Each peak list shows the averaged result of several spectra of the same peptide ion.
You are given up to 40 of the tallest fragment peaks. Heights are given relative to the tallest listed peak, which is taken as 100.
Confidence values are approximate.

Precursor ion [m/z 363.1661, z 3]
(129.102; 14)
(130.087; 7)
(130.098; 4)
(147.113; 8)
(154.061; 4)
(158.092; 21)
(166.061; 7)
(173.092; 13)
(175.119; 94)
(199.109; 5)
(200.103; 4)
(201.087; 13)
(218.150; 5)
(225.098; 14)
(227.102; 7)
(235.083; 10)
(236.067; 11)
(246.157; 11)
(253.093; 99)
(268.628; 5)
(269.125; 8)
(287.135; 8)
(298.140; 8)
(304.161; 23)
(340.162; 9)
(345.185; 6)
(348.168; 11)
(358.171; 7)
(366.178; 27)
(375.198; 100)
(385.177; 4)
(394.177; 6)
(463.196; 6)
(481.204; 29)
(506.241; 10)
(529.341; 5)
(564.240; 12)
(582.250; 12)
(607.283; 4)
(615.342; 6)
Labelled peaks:
* 158.092 = y1-NH3
* 173.092 = int(AE-CO)
* 175.119 = y1
* 201.087 = int(AE)
* 225.098 = a2
* 235.083 = b2-H2O
* 253.093 = b2
* 287.135 = y2-NH3
* 304.161 = y2
* 348.168 = b3-H2O
* 358.171 = y3-NH3
* 366.178 = b3
* 375.198 = y3
* 463.196 = b4-H2O
* 481.204 = b4
* 506.241 = y4
* 564.240 = b5-H2O
* 582.250 = b5
* 607.283 = y5
Top hit: DHLDTMAER - high, 99%
Explained intensity: 78%
Backbone bonds with an ion: 7 of 8

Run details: Organism(s): Escherichia coli. The spectra were recorded with HCD fragmentation.